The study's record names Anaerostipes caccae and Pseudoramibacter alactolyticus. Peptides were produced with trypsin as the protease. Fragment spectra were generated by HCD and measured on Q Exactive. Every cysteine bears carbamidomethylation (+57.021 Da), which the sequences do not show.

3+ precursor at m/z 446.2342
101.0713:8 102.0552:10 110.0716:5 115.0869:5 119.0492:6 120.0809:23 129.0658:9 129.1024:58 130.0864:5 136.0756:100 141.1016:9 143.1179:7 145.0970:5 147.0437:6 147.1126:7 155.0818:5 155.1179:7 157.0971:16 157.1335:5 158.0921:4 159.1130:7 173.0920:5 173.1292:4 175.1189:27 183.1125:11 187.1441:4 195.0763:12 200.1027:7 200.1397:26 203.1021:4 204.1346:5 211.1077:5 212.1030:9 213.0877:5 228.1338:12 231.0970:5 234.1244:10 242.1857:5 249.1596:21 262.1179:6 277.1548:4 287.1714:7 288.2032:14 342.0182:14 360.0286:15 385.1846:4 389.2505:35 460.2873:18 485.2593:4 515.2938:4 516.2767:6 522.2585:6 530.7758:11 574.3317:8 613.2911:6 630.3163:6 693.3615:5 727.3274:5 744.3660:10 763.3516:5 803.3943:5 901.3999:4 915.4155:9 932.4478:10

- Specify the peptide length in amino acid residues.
  11 amino acid residues.

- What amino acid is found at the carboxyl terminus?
  R (arginine).

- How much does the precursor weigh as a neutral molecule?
  The expression (m/z − 1.00728) × 3 evaluates to 1335.681 Da.

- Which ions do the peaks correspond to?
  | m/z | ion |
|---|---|
| 102.0552 | immonium E |
| 136.0756 | immonium Y |
| 145.0970 | int. AT-CO |
| 155.0818 | int. AT-H2O |
| 158.0921 | y(1)-NH3 |
| 173.0920 | int. AT |
| 175.1189 | y(1) |
| 242.1857 | int. LK |
| 249.1596 | a(2) |
| 277.1548 | b(2) |
| 288.2032 | y(2) |
| 389.2505 | y(3) |
| 460.2873 | y(4) |
| 516.2767 | b(4)-H2O |
| 522.2585 | y(9)-NH3(2+) |
| 530.7758 | y(9)(2+) |
| 574.3317 | y(5) |
| 803.3943 | y(7) |
| 915.4155 | y(8)-NH3 |
| 932.4478 | y(8) |

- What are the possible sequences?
  YLKENDNATIR - 0.99

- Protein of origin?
  Elongation factor P (efp, E6MEV3, Pseudoramibacter alactolyticus), residues 104 to 114.